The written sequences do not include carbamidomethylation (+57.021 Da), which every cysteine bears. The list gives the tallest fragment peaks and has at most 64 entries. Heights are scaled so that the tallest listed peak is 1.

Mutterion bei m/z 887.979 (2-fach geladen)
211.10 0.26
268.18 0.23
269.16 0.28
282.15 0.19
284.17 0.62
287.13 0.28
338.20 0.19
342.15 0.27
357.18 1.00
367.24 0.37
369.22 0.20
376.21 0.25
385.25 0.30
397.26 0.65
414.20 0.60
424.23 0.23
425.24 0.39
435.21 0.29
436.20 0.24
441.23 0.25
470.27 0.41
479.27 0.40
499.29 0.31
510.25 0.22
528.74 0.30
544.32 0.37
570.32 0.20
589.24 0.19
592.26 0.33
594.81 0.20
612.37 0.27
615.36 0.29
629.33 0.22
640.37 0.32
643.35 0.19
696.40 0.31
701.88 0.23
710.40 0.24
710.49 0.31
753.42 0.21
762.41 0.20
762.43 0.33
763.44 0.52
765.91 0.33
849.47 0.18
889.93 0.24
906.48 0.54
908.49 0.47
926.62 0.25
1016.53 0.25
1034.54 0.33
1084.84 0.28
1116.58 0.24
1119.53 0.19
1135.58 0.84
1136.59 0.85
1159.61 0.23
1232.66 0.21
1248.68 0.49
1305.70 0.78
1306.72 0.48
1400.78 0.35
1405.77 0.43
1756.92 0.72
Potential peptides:
1. NLELGLTQGSFAFIHK (confidence 0.99)
Modified residues: none | Molecular formula: C82H127N21O23 | Calculated monoisotopic mass: 1773.9414 Da | Matched intensity: 46% | Bond coverage: 12 of 15 | Protein: Protein Z-dependent protease inhibitor (SERPINA10, Q9UK55) | Protein positions: 155-170 | Protein's organism: Homo sapiens | Observed mass: 1773.943 Da
Fragment matches:
211.10 0.26 ?
268.18 0.23 ?
269.16 0.28 ?
282.15 0.19 ?
284.17 0.62 y(2)+
287.13 0.28 ?
338.20 0.19 ?
342.15 0.27 ?
357.18 1.00 b(3)+
367.24 0.37 ?
369.22 0.20 ?
376.21 0.25 ?
385.25 0.30 int(LGLT)
397.26 0.65 y(3)+
414.20 0.60 ?
424.23 0.23 ?
425.24 0.39 ?
435.21 0.29 ?
436.20 0.24 ?
441.23 0.25 ?
470.27 0.41 b(4)+
479.27 0.40 int(FAFI)
499.29 0.31 ?
510.25 0.22 b(5)-NH3+
528.74 0.30 ?
544.32 0.37 y(4)+
570.32 0.20 ?
589.24 0.19 ?
592.26 0.33 ?
594.81 0.20 ?
612.37 0.27 ?
615.36 0.29 y(5)+
629.33 0.22 ?
640.37 0.32 b(6)+
643.35 0.19 ?
696.40 0.31 ?
701.88 0.23 ?
710.40 0.24 ?
710.49 0.31 ?
753.42 0.21 ?
762.41 0.20 ?
762.43 0.33 y(6)+
763.44 0.52 ?
765.91 0.33 y(14)-NH3++
849.47 0.18 y(7)+
889.93 0.24 ?
906.48 0.54 y(8)+
908.49 0.47 b(9)-H2O+
926.62 0.25 ?
1016.53 0.25 y(9)-H2O+
1034.54 0.33 y(9)+
1084.84 0.28 ?
1116.58 0.24 ?
1119.53 0.19 ?
1135.58 0.84 y(10)+
1136.59 0.85 y(10)+ isotope
1159.61 0.23 ?
1232.66 0.21 ?
1248.68 0.49 y(11)+
1305.70 0.78 y(12)+
1306.72 0.48 ?
1400.78 0.35 y(13)-H2O+
1405.77 0.43 ?
1756.92 0.72 ?

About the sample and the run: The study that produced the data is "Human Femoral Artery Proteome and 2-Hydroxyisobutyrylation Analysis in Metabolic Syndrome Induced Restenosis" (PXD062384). The sample under study is from Homo sapiens. Enzymatic digestion was performed using trypsin. The mass spectrometer was timsTOF Pro. Peaks come from MaxQuant's processed lists, in which most multiply charged fragments are given as 1+.